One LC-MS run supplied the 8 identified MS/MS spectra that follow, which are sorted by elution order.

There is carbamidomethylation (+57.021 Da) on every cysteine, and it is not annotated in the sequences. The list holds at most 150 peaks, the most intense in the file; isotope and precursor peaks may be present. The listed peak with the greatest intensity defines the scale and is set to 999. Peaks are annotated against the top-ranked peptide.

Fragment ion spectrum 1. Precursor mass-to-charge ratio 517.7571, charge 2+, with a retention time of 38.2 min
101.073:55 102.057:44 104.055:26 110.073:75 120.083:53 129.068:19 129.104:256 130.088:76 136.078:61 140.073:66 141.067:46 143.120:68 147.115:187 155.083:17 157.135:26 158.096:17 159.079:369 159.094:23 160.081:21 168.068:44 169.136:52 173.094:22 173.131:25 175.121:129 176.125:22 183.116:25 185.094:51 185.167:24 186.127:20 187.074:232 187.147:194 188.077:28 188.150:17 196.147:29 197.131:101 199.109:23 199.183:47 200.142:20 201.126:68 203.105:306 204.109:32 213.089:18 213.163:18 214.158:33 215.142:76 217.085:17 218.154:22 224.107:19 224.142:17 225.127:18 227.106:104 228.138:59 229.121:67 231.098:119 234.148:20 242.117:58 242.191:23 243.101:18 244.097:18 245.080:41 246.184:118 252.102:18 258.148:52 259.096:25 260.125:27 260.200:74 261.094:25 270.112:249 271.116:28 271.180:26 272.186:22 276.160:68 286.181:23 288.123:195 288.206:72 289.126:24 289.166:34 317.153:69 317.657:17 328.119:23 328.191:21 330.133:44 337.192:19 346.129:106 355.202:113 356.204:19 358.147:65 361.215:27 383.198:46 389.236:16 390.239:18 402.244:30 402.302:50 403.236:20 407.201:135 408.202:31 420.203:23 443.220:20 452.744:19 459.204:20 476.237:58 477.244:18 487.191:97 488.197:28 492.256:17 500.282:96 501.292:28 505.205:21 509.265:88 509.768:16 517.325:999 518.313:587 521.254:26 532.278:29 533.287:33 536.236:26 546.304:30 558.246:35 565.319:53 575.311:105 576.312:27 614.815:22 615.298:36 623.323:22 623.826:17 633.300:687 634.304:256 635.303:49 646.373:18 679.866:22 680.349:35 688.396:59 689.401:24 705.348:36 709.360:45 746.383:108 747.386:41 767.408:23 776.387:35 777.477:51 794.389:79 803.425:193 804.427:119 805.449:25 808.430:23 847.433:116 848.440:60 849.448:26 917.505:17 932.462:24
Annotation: y5 at 633.300 | a2 at 159.079 | y1-H2O at 129.104 | y5 M+1 at 634.304 | b3-H2O at 270.112 | b2 at 187.074 | b3 at 288.123 | y1 at 147.115 | y3 at 407.201 | y7 at 847.433 | y6 at 746.383 | PEME internal at 487.191 | y1-NH3 at 130.088 | y5 2+ at 317.153 | y2 at 276.160 | PEM internal at 358.147 | y7 M+1 at 848.440 | y2-H2O at 258.148 | y5 M+2 at 635.303 | b4-H2O at 383.198 | Imm-E at 102.057 | y6 M+1 at 747.386 | y3 M+1 at 408.202 | b2 M+1 at 188.077 | b3-H2O M+1 at 271.116 | PEME internal M+1 at 488.197 | a3 at 260.125 | y7 M+2 at 849.448 | Imm-M at 104.055 | b3 M+1 at 289.126 | ATL internal at 286.181 | a2 M+1 at 160.081 | y5 2+ M+1 at 317.657
Putative IDs: {"DATLPEMEK selected as M+1": 0.99}
Formula: C43H72N10O17S | Bond coverage: 6 of 8 | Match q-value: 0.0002

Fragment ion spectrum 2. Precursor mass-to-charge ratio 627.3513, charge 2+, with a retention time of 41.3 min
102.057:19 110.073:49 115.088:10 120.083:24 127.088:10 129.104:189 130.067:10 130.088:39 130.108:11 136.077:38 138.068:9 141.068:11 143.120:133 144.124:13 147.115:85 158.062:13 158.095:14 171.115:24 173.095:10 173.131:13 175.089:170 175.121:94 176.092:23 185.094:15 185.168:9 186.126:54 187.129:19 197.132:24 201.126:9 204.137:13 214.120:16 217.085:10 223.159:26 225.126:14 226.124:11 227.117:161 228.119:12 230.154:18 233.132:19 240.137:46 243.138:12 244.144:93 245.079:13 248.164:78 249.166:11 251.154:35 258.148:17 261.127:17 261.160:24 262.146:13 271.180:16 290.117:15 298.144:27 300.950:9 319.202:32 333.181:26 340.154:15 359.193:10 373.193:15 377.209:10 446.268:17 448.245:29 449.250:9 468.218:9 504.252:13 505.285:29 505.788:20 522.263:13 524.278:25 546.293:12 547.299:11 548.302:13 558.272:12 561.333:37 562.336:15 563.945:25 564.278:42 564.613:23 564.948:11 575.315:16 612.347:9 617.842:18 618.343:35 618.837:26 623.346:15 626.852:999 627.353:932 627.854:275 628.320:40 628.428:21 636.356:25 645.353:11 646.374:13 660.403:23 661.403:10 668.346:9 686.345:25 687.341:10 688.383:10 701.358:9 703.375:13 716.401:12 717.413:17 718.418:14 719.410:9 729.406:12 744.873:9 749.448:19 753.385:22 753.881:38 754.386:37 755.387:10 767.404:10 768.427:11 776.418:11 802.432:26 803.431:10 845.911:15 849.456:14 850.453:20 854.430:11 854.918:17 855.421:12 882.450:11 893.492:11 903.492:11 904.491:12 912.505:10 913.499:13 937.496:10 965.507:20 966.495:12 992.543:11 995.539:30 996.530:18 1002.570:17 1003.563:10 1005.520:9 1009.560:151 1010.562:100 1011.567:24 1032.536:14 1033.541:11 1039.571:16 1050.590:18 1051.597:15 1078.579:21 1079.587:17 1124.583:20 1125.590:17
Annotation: y1-H2O at 129.104 | y1 at 147.115 | y2 at 248.164 | b2-H2O at 240.137 | y1-NH3 at 130.088 | prec-H2O 2+ M+1 at 618.343 | y8 at 995.539 | y4 at 524.278 | Imm-F at 120.083 | y9 at 1124.583 | Imm-E at 102.057 | prec-H2O 2+ at 617.842 | a2 at 230.154 | b2 at 258.148 | y9 M+1 at 1125.590 | y5 at 623.346 | b6 at 729.406 | y7 at 882.450 | y1-H2O M+1 at 130.108 | y2 M+1 at 249.166 | y3-H2O at 359.193 | y3 at 377.209 | b8 at 1005.520
Putative IDs: {"KELQMVFETK selected as M+1": 0.85, "SRPYIANYLR selected as M+1": 0.05}
Formula: C56H93N13O17S | Bond coverage: 8 of 9 | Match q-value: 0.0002

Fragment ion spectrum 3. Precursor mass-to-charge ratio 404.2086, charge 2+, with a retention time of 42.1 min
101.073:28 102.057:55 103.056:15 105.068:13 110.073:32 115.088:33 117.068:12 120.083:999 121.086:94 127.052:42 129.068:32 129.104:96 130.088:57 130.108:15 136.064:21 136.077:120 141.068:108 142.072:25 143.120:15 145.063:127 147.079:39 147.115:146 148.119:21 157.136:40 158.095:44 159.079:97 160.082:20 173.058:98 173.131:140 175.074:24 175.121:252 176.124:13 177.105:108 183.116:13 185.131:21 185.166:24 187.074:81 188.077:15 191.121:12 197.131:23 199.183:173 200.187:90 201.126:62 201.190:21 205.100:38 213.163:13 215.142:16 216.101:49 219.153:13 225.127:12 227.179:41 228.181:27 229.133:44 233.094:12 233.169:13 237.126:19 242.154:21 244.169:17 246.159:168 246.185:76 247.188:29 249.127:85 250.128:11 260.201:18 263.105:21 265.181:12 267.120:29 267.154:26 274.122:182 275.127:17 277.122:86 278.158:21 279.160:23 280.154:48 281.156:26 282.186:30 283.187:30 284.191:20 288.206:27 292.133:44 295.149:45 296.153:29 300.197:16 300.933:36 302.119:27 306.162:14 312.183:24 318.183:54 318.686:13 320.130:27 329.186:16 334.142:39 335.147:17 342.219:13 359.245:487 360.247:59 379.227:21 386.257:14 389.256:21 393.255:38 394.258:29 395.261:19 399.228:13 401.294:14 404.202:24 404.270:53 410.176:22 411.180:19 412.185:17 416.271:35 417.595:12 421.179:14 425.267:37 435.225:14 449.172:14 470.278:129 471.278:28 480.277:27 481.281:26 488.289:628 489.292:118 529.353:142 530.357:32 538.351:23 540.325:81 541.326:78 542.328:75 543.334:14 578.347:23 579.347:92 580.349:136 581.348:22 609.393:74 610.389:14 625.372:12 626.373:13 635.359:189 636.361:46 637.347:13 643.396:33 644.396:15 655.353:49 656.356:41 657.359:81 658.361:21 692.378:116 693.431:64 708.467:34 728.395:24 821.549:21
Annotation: Imm-F at 120.083 | y4 at 488.289 | y3 at 359.245 | y1 at 175.121 | y5 at 635.359 | y2 at 246.159 | y4-H2O at 470.278 | a2 at 145.063 | y4 M+1 at 489.292 | y6 at 692.378 | GF-CO internal at 177.105 | b2 at 173.058 | Imm-F M+1 at 121.086 | FE internal at 277.122 | FE-CO internal at 249.127 | y3 M+1 at 360.247 | Imm-E at 102.057 | y5 2+ at 318.183 | y5 M+1 at 636.361 | y1-NH3 at 158.095 | a3 at 292.133 | y2-NH3 at 229.133 | LA-CO internal at 157.136 | GFE internal at 334.142 | GF internal at 205.100 | y4-H2O M+1 at 471.278 | b3 at 320.130 | b3-H2O at 302.119 | LA internal at 185.131 | GFE internal M+1 at 335.147 | a4 at 421.179 | b4 at 449.172 | y3-NH3 at 342.219 | y1 M+1 at 176.124 | y5 2+ M+1 at 318.686 | FE-CO internal M+1 at 250.128
Putative IDs: {"N(deam)GFELAR": 0.99}
Formula: C35H54N10O12 | Mass error: +12.8 ppm | Bond coverage: 6 of 6 | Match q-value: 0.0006

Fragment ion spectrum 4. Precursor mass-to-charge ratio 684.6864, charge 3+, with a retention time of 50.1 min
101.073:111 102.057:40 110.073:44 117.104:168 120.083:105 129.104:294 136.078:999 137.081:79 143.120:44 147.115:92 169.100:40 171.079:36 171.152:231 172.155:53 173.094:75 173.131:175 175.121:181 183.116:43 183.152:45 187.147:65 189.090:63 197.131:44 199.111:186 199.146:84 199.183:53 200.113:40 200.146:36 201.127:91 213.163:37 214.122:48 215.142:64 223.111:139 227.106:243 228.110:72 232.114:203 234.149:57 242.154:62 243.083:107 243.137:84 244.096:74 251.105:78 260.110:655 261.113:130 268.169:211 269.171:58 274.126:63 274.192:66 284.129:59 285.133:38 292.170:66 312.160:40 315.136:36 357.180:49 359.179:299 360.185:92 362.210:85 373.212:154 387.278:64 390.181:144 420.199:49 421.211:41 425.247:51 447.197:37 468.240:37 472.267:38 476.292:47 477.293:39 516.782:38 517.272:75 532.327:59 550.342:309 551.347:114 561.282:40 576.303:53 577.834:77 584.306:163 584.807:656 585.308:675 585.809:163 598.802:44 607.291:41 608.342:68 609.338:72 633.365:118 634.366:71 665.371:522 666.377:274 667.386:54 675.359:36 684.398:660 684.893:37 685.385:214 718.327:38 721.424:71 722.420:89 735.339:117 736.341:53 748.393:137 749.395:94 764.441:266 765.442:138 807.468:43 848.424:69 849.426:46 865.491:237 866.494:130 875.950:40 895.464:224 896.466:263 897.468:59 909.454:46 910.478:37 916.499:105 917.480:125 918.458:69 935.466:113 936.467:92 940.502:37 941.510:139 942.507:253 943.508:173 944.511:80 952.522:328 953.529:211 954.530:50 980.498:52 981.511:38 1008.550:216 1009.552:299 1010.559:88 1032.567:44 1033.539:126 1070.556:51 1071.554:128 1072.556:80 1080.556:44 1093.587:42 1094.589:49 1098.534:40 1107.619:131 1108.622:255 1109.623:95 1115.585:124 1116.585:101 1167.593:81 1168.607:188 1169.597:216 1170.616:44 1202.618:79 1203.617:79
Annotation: Imm-Y at 136.078 | y5 at 665.371 | y8 at 952.522 | y4 at 550.342 | y5 M+1 at 666.377 | y6 at 764.441 | y7 at 865.491 | y8 M+1 at 953.529 | y1 at 175.121 | y6 M+1 at 765.442 | y7 M+1 at 866.494 | y9 at 1115.585 | b6 at 735.339 | y4 M+1 at 551.347 | b8 at 935.466 | Imm-Q at 101.073 | y9 M+1 at 1116.585 | b8 M+1 at 936.467 | Imm-Y M+1 at 137.081 | y10 M+1 at 1203.617 | y10 at 1202.618 | b7 at 848.424 | b2 at 292.170 | y2 at 274.192 | y3 at 387.278 | y5 M+2 at 667.386 | b6 M+1 at 736.341 | y8 M+2 at 954.530 | DQL internal at 357.180 | b7 M+1 at 849.426 | b3 at 421.211 | Imm-E at 102.057 | b9 at 1098.534 | b8 2+ at 468.240 | ADQ internal at 315.136
Putative IDs: {"YKEADQLSYSTVDYLVR selected as M+2": 0.99}
Formula: C92H140N22O31 | Bond coverage: 13 of 16 | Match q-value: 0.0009

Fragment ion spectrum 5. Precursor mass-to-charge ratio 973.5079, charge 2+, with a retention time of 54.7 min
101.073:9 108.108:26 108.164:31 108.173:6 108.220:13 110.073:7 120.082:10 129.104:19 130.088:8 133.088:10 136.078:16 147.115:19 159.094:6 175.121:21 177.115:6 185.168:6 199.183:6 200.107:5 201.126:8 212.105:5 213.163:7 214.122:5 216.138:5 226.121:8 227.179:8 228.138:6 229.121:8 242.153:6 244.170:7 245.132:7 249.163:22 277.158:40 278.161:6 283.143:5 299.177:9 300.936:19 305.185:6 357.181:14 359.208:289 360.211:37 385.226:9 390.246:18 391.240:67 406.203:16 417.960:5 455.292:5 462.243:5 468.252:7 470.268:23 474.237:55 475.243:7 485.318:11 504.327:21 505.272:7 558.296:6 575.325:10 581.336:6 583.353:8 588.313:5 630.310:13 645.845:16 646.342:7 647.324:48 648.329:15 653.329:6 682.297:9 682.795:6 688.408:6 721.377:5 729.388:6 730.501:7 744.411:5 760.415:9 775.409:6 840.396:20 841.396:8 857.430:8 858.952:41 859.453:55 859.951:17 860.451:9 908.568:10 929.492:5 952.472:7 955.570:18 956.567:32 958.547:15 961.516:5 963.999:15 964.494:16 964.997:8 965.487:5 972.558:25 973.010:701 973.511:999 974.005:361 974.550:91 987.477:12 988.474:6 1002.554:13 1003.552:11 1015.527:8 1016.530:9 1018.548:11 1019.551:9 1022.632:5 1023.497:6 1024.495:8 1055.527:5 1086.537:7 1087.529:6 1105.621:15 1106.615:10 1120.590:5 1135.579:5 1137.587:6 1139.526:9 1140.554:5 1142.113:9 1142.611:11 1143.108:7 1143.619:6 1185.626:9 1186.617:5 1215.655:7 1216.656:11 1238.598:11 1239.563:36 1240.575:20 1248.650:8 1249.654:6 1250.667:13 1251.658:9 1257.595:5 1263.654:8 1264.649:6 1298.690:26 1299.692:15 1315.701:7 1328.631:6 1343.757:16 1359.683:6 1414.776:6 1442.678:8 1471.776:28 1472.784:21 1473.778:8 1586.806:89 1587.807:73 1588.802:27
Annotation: prec 2+ M+1 at 973.511 | prec 2+ at 973.010 | prec 2+ M+2 at 974.005 | y3 at 359.208 | b14 at 1586.806 | b14 M+1 at 1587.807 | y15 2+ M+1 at 859.453 | y4 at 474.237 | b5 at 647.324 | y15 2+ at 858.952 | y3 M+1 at 360.211 | b13 at 1471.776 | b14 M+2 at 1588.802 | y12 at 1298.690 | b13 M+1 at 1472.784 | y1 at 175.121 | y8 at 840.396 | y15 2+ M+2 at 859.951 | prec-H2O 2+ M+1 at 964.494 | b9 at 1105.621 | y12 M+1 at 1299.692 | prec-H2O 2+ at 963.999 | b8 at 958.547 | b5 M+1 at 648.329 | b9 M+1 at 1106.615 | Imm-F at 120.082 | b6 at 760.415 | b3 at 385.226 | y15 2+ M+3 at 860.451 | prec-H2O 2+ M+2 at 964.997 | b13 M+2 at 1473.778 | y8 M+1 at 841.396 | a2 at 201.126 | b2 at 229.121 | y10 at 1086.537 | FP internal at 245.132 | y4 M+1 at 475.243 | IV internal at 213.163 | IV-CO internal at 185.168
Putative IDs: {"IDRFDIVVFPGPDDPSR selected as M+1": 0.99}
Formula: C88H133N23O27 | Bond coverage: 10 of 16 | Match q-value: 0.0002

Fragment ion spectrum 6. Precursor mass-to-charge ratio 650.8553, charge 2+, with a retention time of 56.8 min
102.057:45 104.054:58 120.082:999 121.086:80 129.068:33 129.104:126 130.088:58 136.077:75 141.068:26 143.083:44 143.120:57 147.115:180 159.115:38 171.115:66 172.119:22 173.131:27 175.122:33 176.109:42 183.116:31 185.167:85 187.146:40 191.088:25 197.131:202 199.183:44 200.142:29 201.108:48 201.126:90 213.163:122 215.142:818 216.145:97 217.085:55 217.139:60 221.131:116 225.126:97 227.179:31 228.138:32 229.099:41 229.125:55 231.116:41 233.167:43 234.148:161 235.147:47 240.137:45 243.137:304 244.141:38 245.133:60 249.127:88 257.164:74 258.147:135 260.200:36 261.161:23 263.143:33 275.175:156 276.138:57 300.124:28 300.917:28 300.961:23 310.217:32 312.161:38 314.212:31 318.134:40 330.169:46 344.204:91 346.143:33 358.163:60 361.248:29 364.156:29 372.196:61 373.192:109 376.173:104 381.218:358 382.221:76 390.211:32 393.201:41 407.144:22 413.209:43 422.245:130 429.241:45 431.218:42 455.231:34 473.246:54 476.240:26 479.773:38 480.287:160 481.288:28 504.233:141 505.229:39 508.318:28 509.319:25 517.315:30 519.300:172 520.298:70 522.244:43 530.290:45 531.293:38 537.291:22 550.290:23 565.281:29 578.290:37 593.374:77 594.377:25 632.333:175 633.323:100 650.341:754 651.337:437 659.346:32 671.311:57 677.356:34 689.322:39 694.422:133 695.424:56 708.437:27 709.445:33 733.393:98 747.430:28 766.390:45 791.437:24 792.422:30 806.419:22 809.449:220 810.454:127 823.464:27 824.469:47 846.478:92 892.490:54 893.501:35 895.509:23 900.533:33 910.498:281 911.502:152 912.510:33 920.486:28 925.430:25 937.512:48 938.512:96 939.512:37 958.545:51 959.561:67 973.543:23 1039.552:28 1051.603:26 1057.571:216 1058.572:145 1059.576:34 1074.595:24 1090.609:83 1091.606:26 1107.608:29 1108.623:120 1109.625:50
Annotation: Imm-F at 120.082 | a2 at 215.142 | y3 at 381.218 | b2 at 243.137 | y8 at 910.498 | y7 at 809.449 | y9 at 1057.571 | y1 at 147.115 | y2 at 234.148 | y4 at 480.287 | y8 M+1 at 911.502 | y9 M+1 at 1058.572 | y6 at 694.422 | y7 M+1 at 810.454 | y1-H2O at 129.104 | LV internal at 213.163 | FT-CO internal at 221.131 | b2-H2O at 225.126 | a2 M+1 at 216.145 | FT internal at 249.127 | LV-CO internal at 185.167 | Imm-F M+1 at 121.086 | y5 at 593.374 | y3 M+1 at 382.221 | b3-H2O at 372.196 | y1-NH3 at 130.088 | y6 M+1 at 695.424 | TD internal at 217.085 | y8-H2O at 892.490 | b4-H2O at 473.246 | DTL internal at 330.169 | a1 at 102.057 | DTLV internal at 429.241 | LF-CO internal at 233.167 | TDTL internal at 431.218 | FT-H2O internal at 231.116 | TDT internal at 318.134 | b6-H2O at 689.322 | b2 M+1 at 244.141 | DTL-H2O internal at 312.161 | y8-H2O M+1 at 893.501 | y9 M+2 at 1059.576 | FTD-H2O internal at 346.143 | y8 M+2 at 912.510 | b3 at 390.211 | TLV internal at 314.212 | y7-NH3 at 792.422 | FTD internal at 364.156 | y4 M+1 at 481.288 | TDT-H2O internal at 300.124 | y9-H2O at 1039.552 | y5 M+1 at 594.377 | y7-H2O at 791.437 | LF internal at 261.161
Putative IDs: {"ELFTDTLVFSK selected as M+1": 0.99}
Formula: C61H94N12O19 | Bond coverage: 9 of 10 | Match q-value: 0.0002

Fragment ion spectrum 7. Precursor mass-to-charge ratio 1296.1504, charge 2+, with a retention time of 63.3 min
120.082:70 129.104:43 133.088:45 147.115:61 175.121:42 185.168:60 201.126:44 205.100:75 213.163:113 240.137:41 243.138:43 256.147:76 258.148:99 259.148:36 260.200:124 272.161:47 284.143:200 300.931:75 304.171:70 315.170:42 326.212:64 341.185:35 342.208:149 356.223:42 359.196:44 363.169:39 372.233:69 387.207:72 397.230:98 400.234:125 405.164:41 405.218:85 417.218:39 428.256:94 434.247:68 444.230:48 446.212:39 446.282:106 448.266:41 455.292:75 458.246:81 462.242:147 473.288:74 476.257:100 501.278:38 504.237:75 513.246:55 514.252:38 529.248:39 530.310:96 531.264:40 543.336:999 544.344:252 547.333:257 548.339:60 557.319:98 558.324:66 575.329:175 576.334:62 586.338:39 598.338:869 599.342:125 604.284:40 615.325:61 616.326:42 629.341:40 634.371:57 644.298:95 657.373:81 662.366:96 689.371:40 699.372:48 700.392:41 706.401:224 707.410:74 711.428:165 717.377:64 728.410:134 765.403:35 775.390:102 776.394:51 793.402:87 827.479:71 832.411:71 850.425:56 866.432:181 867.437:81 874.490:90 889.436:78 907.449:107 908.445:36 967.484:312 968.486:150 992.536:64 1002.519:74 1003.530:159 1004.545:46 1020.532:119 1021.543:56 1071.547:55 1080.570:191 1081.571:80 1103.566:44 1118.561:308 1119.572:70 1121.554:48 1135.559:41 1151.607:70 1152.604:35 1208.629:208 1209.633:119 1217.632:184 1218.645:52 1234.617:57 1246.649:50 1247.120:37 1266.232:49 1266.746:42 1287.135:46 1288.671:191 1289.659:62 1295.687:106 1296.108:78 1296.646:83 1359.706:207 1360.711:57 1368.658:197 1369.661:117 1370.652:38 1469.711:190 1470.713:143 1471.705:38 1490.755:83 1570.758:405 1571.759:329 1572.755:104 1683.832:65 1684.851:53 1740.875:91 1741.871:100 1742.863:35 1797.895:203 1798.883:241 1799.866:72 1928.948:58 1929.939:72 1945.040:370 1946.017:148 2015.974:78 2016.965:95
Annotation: y4 at 543.336 | y13 at 1570.758 | y13 M+1 at 1571.759 | y7 at 967.484 | a6 at 547.333 | y4 M+1 at 544.344 | y16 M+1 at 1798.883 | y5 at 706.401 | y10 at 1208.629 | y16 at 1797.895 | PW internal at 284.143 | y11 at 1368.658 | y8 at 1080.570 | y12 at 1469.711 | y6 at 866.432 | b6 at 575.329 | b11-H2O M+1 at 1003.530 | y7 M+1 at 968.486 | b5 at 462.242 | y12 M+1 at 1470.713 | y2 at 260.200 | y10 M+1 at 1209.633 | b11 at 1020.532 | y11 M+1 at 1369.661 | b10 at 907.449 | y3 at 446.282 | y13 M+2 at 1572.755 | b8-H2O at 775.390 | y15 M+1 at 1741.871 | GVT internal at 258.148 | b6-H2O at 557.319 | PWI internal at 397.230 | b7 at 662.366 | y18 M+1 at 2016.965 | y15 at 1740.875 | b8 at 793.402 | b4 at 405.218 | y6 M+1 at 867.437 | y8 M+1 at 1081.571 | b10-H2O at 889.436 | y18 at 2015.974 | PW-CO internal at 256.147 | b2 at 205.100 | b11-H2O at 1002.519 | y5 M+1 at 707.410 | b4-H2O at 387.207 | y17 M+1 at 1929.939 | b9-H2O at 832.411 | b3 at 304.171 | y9 at 1151.607 | Imm-F at 120.082 | a5 at 434.247 | b6-H2O M+1 at 558.324 | y14 at 1683.832 | a11 at 992.536 | b6 M+1 at 576.334 | y1 at 147.115 | a6 M+1 at 548.339 | y17 at 1928.948 | b9 at 850.425 | b11 M+1 at 1021.543 | b8-H2O M+1 at 776.394 | b5-H2O at 444.230 | prec-NH3 2+ at 1287.135 | b12-H2O at 1103.566 | TGLS internal at 359.196 | VT internal at 201.126 | y1-H2O at 129.104 | GVTG internal at 315.170 | y21-NH3 2+ at 1135.559 | GVT-H2O internal at 240.137 | y5-NH3 at 689.371 | ALTC internal at 446.212 | y12 M+2 at 1471.705 | b10 M+1 at 908.445 | a8 at 765.403 | y15 M+2 at 1742.863 | y9 M+1 at 1152.604
Putative IDs: {"FGVTGLSMGGITTCGALTCYPWIK selected as M+1": 0.99}
Formula: C116H180N28O33S3 | Bond coverage: 22 of 23 | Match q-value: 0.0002

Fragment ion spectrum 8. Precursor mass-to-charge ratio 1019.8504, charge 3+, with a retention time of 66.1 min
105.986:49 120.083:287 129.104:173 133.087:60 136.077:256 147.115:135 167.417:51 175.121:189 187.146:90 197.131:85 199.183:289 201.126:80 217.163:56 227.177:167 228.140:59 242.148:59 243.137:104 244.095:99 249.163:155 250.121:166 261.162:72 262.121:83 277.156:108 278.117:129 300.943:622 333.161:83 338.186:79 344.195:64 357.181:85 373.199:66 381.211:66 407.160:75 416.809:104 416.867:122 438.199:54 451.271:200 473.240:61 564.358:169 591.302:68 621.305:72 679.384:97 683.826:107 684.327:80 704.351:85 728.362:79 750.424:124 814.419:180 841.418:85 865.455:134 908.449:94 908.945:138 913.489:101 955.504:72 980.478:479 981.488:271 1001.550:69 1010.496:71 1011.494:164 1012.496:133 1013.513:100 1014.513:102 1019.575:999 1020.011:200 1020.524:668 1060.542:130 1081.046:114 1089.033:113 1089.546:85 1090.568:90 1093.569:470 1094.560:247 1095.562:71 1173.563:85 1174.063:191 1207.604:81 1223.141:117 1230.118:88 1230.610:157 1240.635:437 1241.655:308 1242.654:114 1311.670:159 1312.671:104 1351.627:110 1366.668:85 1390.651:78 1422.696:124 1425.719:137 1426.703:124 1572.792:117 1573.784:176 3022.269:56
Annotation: y8 at 980.478 | y9 at 1093.569 | y10 at 1240.635 | Imm-F at 120.083 | y8 M+1 at 981.488 | Imm-Y at 136.077 | y3 at 451.271 | y1 at 175.121 | y13 M+1 at 1573.784 | y4 at 564.358 | a2 at 250.121 | b8 at 1011.494 | y11 at 1311.670 | b17 2+ M+1 at 908.945 | y12 at 1425.719 | y7 at 865.455 | b8 M+1 at 1012.496 | b2 at 278.117 | y6 at 750.424 | y13 at 1572.792 | b13-H2O 2+ at 683.826 | y11 M+1 at 1312.671 | y19-NH3 2+ at 1014.513 | prec-NH3 3+ at 1013.513 | y5 at 679.384 | b17 2+ at 908.449 | y12-H2O 2+ at 704.351 | FNA internal at 333.161 | b13-H2O 2+ M+1 at 684.327 | y2 at 338.186 | b3 at 407.160
Putative IDs: {"NYEKDTFITGGTGVFNAFIDDADILYR selected as M+2": 0.98}
Formula: C139H203N33O45 | Bond coverage: 16 of 26 | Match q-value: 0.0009

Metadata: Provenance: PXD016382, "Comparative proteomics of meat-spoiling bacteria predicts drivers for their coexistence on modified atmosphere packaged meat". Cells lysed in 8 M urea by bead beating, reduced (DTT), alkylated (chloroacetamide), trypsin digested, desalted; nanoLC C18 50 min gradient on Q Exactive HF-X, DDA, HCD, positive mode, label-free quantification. Digested with trypsin. Fragmentation was carried out by HCD, with Q Exactive HF-X as the instrument.